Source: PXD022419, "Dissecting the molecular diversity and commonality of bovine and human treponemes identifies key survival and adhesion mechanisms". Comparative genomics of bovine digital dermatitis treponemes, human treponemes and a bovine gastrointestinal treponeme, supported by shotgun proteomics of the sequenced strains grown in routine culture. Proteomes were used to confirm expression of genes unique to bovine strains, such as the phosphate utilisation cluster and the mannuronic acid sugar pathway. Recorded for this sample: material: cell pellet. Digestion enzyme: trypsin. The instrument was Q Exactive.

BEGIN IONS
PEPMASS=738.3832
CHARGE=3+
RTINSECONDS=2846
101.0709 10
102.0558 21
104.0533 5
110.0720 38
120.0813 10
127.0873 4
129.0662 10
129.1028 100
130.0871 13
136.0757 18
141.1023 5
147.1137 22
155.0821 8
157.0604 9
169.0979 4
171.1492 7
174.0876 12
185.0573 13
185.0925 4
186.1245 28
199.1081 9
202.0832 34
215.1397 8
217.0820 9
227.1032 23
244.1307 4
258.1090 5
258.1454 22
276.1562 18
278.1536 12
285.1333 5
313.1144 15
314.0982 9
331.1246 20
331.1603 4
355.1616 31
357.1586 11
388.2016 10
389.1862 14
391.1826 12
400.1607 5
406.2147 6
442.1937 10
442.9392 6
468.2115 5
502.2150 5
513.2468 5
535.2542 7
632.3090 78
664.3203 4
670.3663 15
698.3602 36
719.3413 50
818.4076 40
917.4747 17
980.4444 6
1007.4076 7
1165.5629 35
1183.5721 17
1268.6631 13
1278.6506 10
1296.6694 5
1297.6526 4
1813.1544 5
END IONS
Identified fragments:
y1	147.1137
y2	278.1536
y3	406.2147
y4	535.2542
y5	632.3090
y6	719.3413
y7	818.4076
y8	917.4747
b2	186.1245
b6	698.3602
b9²⁺	513.2468
b11	1183.5721
b12	1296.6694
y1-H2O	129.1028
y1-NH3	130.0871
y3-H2O	388.2016
y3-NH3	389.1862
b2-NH3	169.0979
b3-H2O²⁺	141.1023
b4-NH3²⁺	199.1081
b11-H2O	1165.5629
b12-H2O	1278.6506
a6	670.3663
a12	1268.6631
int SP	185.0925
int TL	215.1397
int PE	227.1032
int EQ	258.1090
int FH	285.1333
int PEQ	355.1616
int DFH	400.1607
int SPEQ	442.1937
imm. Q	101.0709
imm. E	102.0558
imm. M	104.0533
imm. H	110.0720
imm. F	120.0813
Ranked matches:
1) GKIDFHPETGTLVVSPEQMK	0.99
Molecular formula: C98H157N25O31S
Calculated mass: 2212.1198 Da
Matched intensity: 72%
Bonds covered: 12 of 19
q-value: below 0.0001
From protein: Outer membrane protein beta-barrel domain-containing protein (FUT82_05695, A0AAE6M798)
Residues: 183-202
Precursor neutral mass: 2212.128 Da
Residues the ladder does not order: G1-K2, I3-H6, P7-T9, G10-T11